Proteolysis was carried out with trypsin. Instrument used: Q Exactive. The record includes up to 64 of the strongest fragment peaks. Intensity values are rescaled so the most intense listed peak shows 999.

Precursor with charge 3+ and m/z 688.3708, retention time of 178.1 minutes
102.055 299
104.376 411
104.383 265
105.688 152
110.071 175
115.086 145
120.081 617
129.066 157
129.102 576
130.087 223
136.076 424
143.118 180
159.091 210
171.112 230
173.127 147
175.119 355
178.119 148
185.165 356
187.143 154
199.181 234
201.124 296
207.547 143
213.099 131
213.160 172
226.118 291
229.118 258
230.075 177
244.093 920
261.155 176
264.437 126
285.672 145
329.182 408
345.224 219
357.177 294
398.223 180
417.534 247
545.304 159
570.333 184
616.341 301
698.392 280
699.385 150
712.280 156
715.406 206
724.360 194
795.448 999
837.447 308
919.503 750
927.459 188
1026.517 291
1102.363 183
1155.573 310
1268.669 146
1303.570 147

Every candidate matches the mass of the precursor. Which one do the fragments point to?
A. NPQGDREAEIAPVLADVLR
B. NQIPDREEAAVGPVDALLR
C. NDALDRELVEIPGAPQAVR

C - NDALDRELVEIPGAPQAVR.

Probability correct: 99%
Explained peaks: 102.055 immonium E | 175.119 y1 | 226.118 internal-PGA | 230.075 b2 | 285.672 y5^2+ | 345.224 y3 | 398.223 y8^2+ | 570.333 y5 | 698.392 y7 | 795.448 y8 | 927.459 b8 | 1026.517 b9 | 1155.573 b10 | 1268.669 b11
Probably mixed in: AGDLVGFVAGQVGGK, 2+, precursor 687.87. Ions: 129.066 b2 | 244.093 b3 | 261.155 y3 | 357.177 b4 | 545.304 y6 | 616.341 y7 | 715.406 y8 | 919.503 y10